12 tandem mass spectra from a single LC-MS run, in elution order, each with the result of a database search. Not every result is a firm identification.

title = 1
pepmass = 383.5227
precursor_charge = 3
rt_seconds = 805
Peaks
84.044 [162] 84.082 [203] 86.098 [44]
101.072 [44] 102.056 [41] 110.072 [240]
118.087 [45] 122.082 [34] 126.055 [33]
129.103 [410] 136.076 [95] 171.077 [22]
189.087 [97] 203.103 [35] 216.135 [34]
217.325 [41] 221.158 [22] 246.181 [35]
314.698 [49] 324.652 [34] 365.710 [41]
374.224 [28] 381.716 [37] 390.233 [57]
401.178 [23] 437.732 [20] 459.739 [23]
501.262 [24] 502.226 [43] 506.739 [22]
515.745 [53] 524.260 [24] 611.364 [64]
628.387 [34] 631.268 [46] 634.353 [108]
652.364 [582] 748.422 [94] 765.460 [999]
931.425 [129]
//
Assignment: TERDEQGSKV
ID confidence: 90%
Peak annotations:
- 84.082: K-NH3 immonium
- 84.044: E-H2O immonium
- 390.233: y4
- 515.745: y9-NH3(2+)
- 631.268: b5
- 118.087: y1
- 101.072: Q immonium
- 502.226: b4
- 102.056: E immonium
- 203.103: a2
- 246.181: y2
- 524.260: y9(2+)
- 501.262: y5-NH3
- 459.739: y8(2+)

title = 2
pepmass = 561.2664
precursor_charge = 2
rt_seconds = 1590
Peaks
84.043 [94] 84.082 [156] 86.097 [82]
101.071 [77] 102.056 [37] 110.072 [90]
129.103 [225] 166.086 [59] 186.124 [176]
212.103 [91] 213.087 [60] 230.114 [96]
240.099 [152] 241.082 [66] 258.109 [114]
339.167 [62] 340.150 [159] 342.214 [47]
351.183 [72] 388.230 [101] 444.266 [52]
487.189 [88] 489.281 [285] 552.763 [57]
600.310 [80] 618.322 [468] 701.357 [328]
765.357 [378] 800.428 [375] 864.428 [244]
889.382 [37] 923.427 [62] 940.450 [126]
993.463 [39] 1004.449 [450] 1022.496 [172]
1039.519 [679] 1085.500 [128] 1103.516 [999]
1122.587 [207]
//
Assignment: QEVM[+15.9949]ETNRV
ID confidence: 99%
Peak annotations:
- 618.322: y5
- 1004.449: b8
- 765.357: y6
- 800.428: y7-CH4SO
- 701.357: y6-CH4SO
- 489.281: y4
- 864.428: y7
- 340.150: b3-NH3
- 240.099: b2-H2O
- 940.450: b8-CH4SO
- 258.109: b2
- 388.230: y3
- 230.114: a2
- 84.043: E-H2O immonium
- 487.189: b4-NH3
- 600.310: y5-H2O
- 101.071: a1
- 241.082: b2-NH3
- 339.167: b3-H2O
- 993.463: y8
- 102.056: E immonium

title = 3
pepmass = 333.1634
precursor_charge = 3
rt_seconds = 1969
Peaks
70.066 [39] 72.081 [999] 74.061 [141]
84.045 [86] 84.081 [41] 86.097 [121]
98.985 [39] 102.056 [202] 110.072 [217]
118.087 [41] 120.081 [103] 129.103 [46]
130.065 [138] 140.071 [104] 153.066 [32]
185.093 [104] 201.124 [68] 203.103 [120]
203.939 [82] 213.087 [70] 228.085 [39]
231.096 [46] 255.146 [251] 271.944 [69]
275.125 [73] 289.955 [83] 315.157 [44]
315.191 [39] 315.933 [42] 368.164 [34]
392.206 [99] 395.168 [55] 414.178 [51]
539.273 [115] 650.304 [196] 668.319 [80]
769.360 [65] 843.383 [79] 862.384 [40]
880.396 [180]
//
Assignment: TVEEFHHV
ID confidence: 98%
Peak annotations:
- 72.081: V immonium
- 255.146: y2
- 110.072: H immonium
- 102.056: E immonium
- 650.304: y5-H2O
- 880.396: b7
- 74.061: a1
- 539.273: y4
- 120.081: F immonium
- 392.206: y3
- 84.045: E-H2O immonium
- 668.319: y5
- 275.125: int(HH)
- 201.124: b2
- 414.178: int(EFH)
- 118.087: y1
- 862.384: b7-H2O

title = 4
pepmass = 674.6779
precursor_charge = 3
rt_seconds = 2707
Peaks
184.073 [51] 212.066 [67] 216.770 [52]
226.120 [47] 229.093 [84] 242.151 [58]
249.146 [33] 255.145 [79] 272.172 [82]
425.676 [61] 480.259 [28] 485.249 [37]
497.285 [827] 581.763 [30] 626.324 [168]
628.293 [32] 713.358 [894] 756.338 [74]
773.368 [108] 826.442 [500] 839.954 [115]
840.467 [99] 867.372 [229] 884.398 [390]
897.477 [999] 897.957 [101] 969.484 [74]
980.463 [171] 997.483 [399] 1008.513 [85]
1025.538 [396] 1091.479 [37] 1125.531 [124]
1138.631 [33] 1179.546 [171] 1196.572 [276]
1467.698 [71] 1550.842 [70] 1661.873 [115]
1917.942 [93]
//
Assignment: NNDQRQQLQALSEPQPR
ID confidence: 99%
Peak annotations:
- 897.477: y8
- 713.358: y6
- 497.285: y4
- 826.442: y7
- 997.483: b8
- 1025.538: y9
- 884.398: b7
- 1196.572: b10
- 867.372: b7-NH3
- 980.463: b8-NH3
- 1179.546: b10-NH3
- 626.324: y5
- 1125.531: b9
- 1661.873: y14-NH3
- 839.954: y14(2+)
- 1008.513: y9-NH3
- 229.093: b2
- 272.172: y2
- 255.145: y2-NH3
- 969.484: a8
- 756.338: b6
- 1550.842: y13
- 212.066: b2-NH3
- 242.151: int(QL)
- 226.120: int(PQ)
- 249.146: y4(2+)
- 1138.631: y10
- 480.259: y4-NH3

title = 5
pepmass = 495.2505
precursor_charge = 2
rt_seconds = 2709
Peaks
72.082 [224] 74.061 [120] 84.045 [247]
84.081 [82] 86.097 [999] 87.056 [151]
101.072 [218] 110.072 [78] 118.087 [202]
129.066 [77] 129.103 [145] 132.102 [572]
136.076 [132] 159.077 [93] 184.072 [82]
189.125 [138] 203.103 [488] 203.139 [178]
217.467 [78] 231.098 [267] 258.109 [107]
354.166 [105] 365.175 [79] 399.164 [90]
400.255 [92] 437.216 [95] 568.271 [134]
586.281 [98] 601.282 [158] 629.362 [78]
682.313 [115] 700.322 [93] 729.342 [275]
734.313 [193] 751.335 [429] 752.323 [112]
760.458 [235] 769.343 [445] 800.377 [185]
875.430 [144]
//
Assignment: QELSQNSAI
ID confidence: 95%
Peak annotations:
- 86.097: L/I immonium
- 132.102: y1
- 769.343: b7-H2O
- 84.045: E-H2O immonium
- 101.072: a1
- 203.139: y2
- 87.056: N immonium
- 568.271: b5-H2O
- 682.313: b6-H2O
- 258.109: b2
- 354.166: b3-NH3
- 586.281: b5
- 700.322: b6

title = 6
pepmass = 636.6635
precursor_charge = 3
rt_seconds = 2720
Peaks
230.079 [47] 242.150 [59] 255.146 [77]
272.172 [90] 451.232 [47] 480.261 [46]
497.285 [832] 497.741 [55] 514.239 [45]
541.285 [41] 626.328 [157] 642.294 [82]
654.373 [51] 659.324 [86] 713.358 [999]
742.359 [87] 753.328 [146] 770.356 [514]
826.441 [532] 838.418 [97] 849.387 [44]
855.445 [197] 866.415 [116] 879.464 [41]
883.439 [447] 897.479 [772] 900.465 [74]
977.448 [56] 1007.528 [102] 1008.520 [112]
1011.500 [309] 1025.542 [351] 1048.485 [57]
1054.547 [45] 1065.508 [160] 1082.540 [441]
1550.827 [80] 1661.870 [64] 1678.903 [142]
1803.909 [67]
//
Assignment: NDQRQQLQALSEPQPR
ID confidence: 99%
Peak annotations:
- 713.358: y6
- 497.285: y4
- 897.479: y8
- 826.441: y7
- 770.356: b6
- 883.439: b7
- 1082.540: b9
- 1025.542: y9
- 1011.500: b8
- 855.445: a7
- 1065.508: b9-NH3
- 626.328: y5
- 753.328: b6-NH3
- 1678.903: y14
- 866.415: b7-NH3
- 1008.520: y9-NH3
- 1007.528: y9-H2O
- 272.172: y2
- 742.359: a6
- 642.294: b5
- 255.146: y2-NH3
- 1661.870: y14-NH3
- 242.150: int(QL)
- 497.741: b8-NH3(2+)
- 230.079: b2
- 480.261: y4-NH3
- 1054.547: a9
- 514.239: b4
- 541.285: int(QRQQ)
- 879.464: y8-H2O

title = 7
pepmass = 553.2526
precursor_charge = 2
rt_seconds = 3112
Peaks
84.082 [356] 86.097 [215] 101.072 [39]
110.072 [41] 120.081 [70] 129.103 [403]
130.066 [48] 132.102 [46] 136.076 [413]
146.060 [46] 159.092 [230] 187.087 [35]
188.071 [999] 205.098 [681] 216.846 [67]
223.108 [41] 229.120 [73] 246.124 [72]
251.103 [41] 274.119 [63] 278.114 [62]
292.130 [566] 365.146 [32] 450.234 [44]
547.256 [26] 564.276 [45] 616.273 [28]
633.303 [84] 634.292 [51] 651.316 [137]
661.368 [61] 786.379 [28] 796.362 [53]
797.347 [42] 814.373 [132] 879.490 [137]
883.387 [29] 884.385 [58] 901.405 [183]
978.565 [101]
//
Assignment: KSAYNSYSW
ID confidence: 99%
Peak annotations:
- 205.098: y1
- 292.130: y2
- 136.076: Y immonium
- 84.082: K-NH3 immonium
- 159.092: W immonium
- 901.405: b8
- 651.316: b6
- 814.373: b7
- 633.303: b6-H2O
- 274.119: y2-H2O
- 278.114: int(YN)
- 884.385: b8-NH3
- 796.362: b7-H2O
- 634.292: b6-NH3
- 564.276: b5
- 450.234: b4
- 797.347: b7-NH3
- 251.103: int(SY)
- 223.108: int(SY-CO)
- 187.087: y1-H2O
- 365.146: int(YNS)
- 883.387: b8-H2O
- 786.379: a7
- 547.256: b5-NH3

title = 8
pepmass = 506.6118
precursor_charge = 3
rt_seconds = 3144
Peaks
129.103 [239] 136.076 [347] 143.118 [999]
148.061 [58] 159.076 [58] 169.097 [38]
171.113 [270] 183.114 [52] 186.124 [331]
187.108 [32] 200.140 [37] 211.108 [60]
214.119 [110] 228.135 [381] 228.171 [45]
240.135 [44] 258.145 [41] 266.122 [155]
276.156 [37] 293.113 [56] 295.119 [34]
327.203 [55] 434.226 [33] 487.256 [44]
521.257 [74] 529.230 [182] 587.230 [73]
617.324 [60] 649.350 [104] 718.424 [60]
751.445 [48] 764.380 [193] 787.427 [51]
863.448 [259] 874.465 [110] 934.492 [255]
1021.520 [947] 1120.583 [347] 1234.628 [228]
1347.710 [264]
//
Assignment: GILNVSAVDKSTGKE
ID confidence: 99%
Peak annotations:
- 143.118: a2
- 1021.520: y10
- 228.135: int(LN)
- 1120.583: y11
- 186.124: int(GK)
- 171.113: b2
- 1347.710: y13
- 863.448: y8
- 934.492: y9
- 1234.628: y12
- 764.380: y7
- 214.119: int(NV)
- 649.350: y6
- 521.257: y5
- 159.076: int(SA)
- 148.061: y1
- 327.203: int(LNV)
- 258.145: y2-H2O
- 169.097: int(VS-H2O)
- 200.140: int(LN-CO)
- 276.156: y2
- 434.226: y4
- 187.108: int(VS)

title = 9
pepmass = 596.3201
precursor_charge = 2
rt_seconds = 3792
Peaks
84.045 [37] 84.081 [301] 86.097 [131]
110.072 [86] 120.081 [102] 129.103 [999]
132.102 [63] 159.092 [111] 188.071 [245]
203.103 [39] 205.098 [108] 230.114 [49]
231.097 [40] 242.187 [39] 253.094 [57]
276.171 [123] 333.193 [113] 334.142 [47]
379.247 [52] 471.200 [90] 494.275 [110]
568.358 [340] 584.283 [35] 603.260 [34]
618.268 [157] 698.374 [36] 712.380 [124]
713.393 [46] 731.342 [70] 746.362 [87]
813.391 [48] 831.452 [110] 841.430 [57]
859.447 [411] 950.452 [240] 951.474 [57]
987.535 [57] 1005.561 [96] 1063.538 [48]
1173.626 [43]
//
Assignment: KLHDAFFKW
ID confidence: 99%
Peak annotations:
- 859.447: b7
- 84.081: K-NH3 immonium
- 950.452: y7
- 86.097: L/I immonium
- 712.380: b6
- 333.193: y2
- 159.092: W immonium
- 831.452: a7
- 494.275: b4
- 205.098: y1
- 120.081: F immonium
- 471.200: int(HDAF)
- 110.072: H immonium
- 987.535: b8
- 841.430: b7-H2O
- 379.247: b3
- 813.391: y6
- 1063.538: y8
- 334.142: int(DAF)
- 242.187: b2
- 698.374: y5

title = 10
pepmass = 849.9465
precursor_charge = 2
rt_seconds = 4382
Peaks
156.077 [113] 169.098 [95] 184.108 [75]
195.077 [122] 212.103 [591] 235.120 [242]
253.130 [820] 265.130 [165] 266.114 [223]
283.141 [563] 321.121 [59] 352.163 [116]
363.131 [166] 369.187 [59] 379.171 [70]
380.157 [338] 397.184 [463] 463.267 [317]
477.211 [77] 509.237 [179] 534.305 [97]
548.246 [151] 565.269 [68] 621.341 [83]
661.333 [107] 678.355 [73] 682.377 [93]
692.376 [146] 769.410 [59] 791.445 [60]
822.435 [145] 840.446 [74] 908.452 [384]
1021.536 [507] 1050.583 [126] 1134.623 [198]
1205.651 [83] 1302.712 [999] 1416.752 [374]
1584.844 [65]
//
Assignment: NPANPAILSEASAPIPH
ID confidence: 99%
Peak annotations:
- 1302.712: y13
- 253.130: y2
- 212.103: b2
- 283.141: b3
- 1021.536: y10
- 397.184: b4
- 908.452: y9
- 1416.752: y14
- 380.157: b4-NH3
- 463.267: y4
- 235.120: y2-H2O
- 266.114: b3-NH3
- 1134.623: y11
- 265.130: b3-H2O
- 548.246: b6-NH3
- 692.376: y7
- 195.077: b2-NH3
- 156.077: y1
- 661.333: b7-NH3
- 534.305: y5
- 169.098: int(PA)
- 621.341: y6
- 1205.651: y12
- 477.211: b5-NH3
- 184.108: a2
- 678.355: b7
- 379.171: b4-H2O
- 565.269: b6
- 1584.844: y16
- 791.445: b8
- 369.187: a4

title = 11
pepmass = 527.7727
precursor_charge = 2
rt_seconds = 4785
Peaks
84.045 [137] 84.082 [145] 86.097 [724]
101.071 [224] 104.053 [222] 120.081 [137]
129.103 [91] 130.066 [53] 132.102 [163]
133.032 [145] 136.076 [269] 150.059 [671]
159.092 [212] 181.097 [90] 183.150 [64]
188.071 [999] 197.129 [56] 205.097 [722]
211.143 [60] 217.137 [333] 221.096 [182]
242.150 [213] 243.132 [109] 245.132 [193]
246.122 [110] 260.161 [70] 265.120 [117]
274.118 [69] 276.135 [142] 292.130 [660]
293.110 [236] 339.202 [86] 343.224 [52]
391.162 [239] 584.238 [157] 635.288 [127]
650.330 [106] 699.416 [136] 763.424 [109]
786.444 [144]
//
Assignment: KM[+15.9949]FIGGLSW
ID confidence: 75%
Peak annotations:
- 86.097: L/I immonium
- 205.097: y1
- 292.130: y2
- 104.053: M immonium
- 159.092: W immonium
- 84.082: K-NH3 immonium
- 276.135: b2
- 120.081: F immonium
- 699.416: b7-CH4SO
- 763.424: b7
- 650.330: b6
- 274.118: y2-H2O

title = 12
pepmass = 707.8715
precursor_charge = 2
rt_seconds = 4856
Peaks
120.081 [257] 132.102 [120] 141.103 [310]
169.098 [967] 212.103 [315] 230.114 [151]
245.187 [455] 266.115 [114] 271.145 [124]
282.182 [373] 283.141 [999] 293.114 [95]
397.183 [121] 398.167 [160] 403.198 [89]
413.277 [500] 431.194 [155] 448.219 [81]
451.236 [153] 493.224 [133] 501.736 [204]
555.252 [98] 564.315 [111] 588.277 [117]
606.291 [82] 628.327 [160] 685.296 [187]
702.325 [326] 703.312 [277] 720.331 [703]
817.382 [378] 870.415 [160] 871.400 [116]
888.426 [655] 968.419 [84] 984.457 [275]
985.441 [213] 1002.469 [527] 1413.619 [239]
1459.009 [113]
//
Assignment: QTAFSANPANPAIL
ID confidence: 99%
Peak annotations:
- 283.141: b3-H2O
- 169.098: int(PA)
- 720.331: b7
- 888.426: b9
- 1002.469: b10
- 413.277: y4
- 245.187: y2
- 817.382: b8
- 282.182: int(PAI)
- 702.325: b7-H2O
- 212.103: b2-H2O
- 141.103: int(PA-CO)
- 703.312: b7-NH3
- 984.457: b10-H2O
- 120.081: F immonium
- 985.441: b10-NH3
- 870.415: b9-H2O
- 431.194: b4-NH3
- 230.114: b2
- 397.183: int(NPAN)
- 132.102: y1
- 588.277: b6-H2O
- 871.400: b9-NH3
- 564.315: int(PANPAI)
- 606.291: b6
- 448.219: b4

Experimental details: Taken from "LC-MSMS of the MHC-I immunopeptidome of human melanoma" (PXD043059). The sample is from Homo sapiens. The study maps the MHC class I immunopeptidome of human melanoma to identify tumor antigens for immunotherapy. HLA class I-bound peptides were immunopurified and sequenced by LC-MS/MS, and the peptides were identified against sample-specific databases built from RNA-sequencing. The deposited runs come from several melanoma samples (cell lines or tumor tissues), each injected once or twice, with no treatment groups. Sample conditions: extract: MHC class I immunoprecipitated peptides. Proteolytic digestion was not part of the sample preparation. The peptides were measured on orbitrap.